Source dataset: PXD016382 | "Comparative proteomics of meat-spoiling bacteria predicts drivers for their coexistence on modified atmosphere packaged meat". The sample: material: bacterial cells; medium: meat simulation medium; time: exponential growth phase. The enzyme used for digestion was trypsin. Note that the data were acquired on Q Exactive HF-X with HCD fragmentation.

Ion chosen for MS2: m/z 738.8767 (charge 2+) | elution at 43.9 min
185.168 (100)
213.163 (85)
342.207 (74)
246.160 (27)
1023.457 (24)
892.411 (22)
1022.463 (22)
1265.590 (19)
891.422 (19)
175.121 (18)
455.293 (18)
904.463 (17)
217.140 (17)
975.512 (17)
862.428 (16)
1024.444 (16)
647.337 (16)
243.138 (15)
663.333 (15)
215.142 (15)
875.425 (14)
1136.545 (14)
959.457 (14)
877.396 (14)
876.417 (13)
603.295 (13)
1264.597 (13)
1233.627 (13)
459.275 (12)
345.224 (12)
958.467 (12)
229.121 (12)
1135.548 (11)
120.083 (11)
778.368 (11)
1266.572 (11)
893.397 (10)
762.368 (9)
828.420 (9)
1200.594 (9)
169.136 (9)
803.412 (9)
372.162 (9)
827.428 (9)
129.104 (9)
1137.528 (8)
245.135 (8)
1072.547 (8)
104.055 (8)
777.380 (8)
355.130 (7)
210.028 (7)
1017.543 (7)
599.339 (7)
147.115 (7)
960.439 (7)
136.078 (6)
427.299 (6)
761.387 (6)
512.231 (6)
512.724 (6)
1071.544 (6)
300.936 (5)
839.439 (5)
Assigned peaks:
104.055	immonium M
175.121	y1
185.168	a2
213.163	b2
215.142	int(EL-CO)
217.140	int(LM-CO)
229.121	int(VE)
243.138	int(EL)
245.135	int(LM)
246.160	y2
342.207	b3
427.299	a4
455.293	b4
459.275	y4
599.339	y6-CH4SO
663.333	y6
777.380	y7
827.428	y8-CH4SO
891.422	y8
958.467	y9-CH4SO
1022.463	y9
1135.548	y10
1136.545	y10 isotope
1200.594	y11-CH4SO
1264.597	y11
1265.590	y11 isotope
Best match: LVELMNNGM[+15.9949]NVAR
Assignment confidence: moderate, 65%
Other possibilities: LVELM[+15.9949]NNGMNVAR [very weak, 35%]
Protein: Pyruvate kinase (pyk, A0A1D2LXA8)
Taxon: Brochothrix thermosphacta